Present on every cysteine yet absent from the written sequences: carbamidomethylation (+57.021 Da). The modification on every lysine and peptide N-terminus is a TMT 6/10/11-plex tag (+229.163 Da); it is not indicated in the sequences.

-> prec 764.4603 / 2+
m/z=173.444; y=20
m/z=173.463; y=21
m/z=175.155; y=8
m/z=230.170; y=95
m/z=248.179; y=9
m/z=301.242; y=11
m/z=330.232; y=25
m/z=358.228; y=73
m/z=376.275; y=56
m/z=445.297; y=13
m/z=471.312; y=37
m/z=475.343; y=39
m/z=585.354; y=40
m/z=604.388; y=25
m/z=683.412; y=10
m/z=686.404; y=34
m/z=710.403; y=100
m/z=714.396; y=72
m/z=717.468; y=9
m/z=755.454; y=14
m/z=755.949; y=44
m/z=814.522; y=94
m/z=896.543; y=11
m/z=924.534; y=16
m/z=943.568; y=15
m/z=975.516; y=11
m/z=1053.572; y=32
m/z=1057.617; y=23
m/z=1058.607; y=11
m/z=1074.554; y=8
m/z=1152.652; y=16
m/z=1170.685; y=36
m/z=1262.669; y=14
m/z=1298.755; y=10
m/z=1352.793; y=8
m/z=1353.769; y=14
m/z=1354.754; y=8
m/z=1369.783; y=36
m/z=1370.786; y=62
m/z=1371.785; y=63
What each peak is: intact tag 230.170, a1 330.232, b1 358.228, y1 376.275, b2 471.312, y2 475.343, b3 585.354, y3 604.388, a4 686.404, b4 714.396, y4 717.468, precursor-H2O(2+) 755.454, precursor-NH3(2+) 755.949, y5 814.522, a6 896.543, b6 924.534, y6 943.568, b7 1053.572, y7 1057.617, b8 1152.652, y8 1170.685
What it could be:
- QLNEPIEVK - firm
PTMs: only the fixed ones; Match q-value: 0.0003; Precursor neutral mass: 1526.906 Da

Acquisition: Sample organism: Arabidopsis thaliana. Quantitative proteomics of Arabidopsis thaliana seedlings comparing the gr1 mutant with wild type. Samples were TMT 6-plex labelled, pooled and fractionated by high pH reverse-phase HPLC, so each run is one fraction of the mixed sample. Recorded for this sample: material: seedling. The proteins had been digested by trypsin. Tandem mass spectra were obtained on Q Exactive by means of HCD fragmentation.